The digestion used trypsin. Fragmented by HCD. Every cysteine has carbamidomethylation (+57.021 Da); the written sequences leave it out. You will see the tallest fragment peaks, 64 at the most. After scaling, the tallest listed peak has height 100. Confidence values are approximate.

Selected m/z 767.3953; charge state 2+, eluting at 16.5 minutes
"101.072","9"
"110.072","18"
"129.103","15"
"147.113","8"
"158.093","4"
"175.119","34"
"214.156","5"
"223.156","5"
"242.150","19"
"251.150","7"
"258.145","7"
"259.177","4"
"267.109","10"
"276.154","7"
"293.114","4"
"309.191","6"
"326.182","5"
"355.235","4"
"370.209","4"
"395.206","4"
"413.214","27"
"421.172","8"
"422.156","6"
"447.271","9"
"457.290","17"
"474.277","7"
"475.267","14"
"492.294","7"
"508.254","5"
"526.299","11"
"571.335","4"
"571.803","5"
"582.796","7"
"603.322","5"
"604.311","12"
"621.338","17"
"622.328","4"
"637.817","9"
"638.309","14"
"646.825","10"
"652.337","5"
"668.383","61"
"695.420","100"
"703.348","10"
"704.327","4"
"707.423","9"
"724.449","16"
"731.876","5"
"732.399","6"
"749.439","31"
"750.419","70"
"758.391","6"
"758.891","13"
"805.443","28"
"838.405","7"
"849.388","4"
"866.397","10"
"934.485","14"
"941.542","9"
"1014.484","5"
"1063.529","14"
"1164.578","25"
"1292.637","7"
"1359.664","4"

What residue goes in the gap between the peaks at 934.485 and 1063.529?
Observed 129.044, residue mass 129.043, matched to glutamate (E).

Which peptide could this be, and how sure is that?
AGIQTEEHPNPGKR
Estimated probability: 0.99
Competing matches: none

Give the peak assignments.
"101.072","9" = a2
"110.072","18" = immonium H
"129.103","15" = unknown
"147.113","8" = unknown
"158.093","4" = y1-NH3
"175.119","34" = y1
"214.156","5" = a3
"223.156","5" = unknown
"242.150","19" = b3
"251.150","7" = unknown
"258.145","7" = unknown
"259.177","4" = unknown
"267.109","10" = int(EH)
"276.154","7" = unknown
"293.114","4" = unknown
"309.191","6" = unknown
"326.182","5" = unknown
"355.235","4" = unknown
"370.209","4" = b4
"395.206","4" = unknown
"413.214","27" = unknown
"421.172","8" = unknown
"422.156","6" = unknown
"447.271","9" = unknown
"457.290","17" = y4
"474.277","7" = unknown
"475.267","14" = unknown
"492.294","7" = unknown
"508.254","5" = unknown
"526.299","11" = unknown
"571.335","4" = y5
"571.803","5" = unknown
"582.796","7" = y10 2+
"603.322","5" = unknown
"604.311","12" = unknown
"621.338","17" = unknown
"622.328","4" = unknown
"637.817","9" = y11-H2O 2+
"638.309","14" = y11-NH3 2+
"646.825","10" = y11 2+
"652.337","5" = unknown
"668.383","61" = y6
"695.420","100" = unknown
"703.348","10" = unknown
"704.327","4" = unknown
"707.423","9" = unknown
"724.449","16" = unknown
"731.876","5" = y13 2+
"732.399","6" = unknown
"749.439","31" = unknown
"750.419","70" = unknown
"758.391","6" = prec-H2O 2+
"758.891","13" = unknown
"805.443","28" = y7
"838.405","7" = a8
"849.388","4" = unknown
"866.397","10" = b8
"934.485","14" = y8
"941.542","9" = unknown
"1014.484","5" = unknown
"1063.529","14" = y9
"1164.578","25" = y10
"1292.637","7" = y11
"1359.664","4" = b13

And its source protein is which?
E3 ubiquitin-protein ligase DTX3L (DTX3L, Q8TDB6), residues 641 to 654.

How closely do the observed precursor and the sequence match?
Since the calculated m/z is 767.3921, the error works out to +4.2 ppm.

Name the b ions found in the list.
b3, b4, b8 and b13.

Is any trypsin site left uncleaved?
1 skipped, after K13.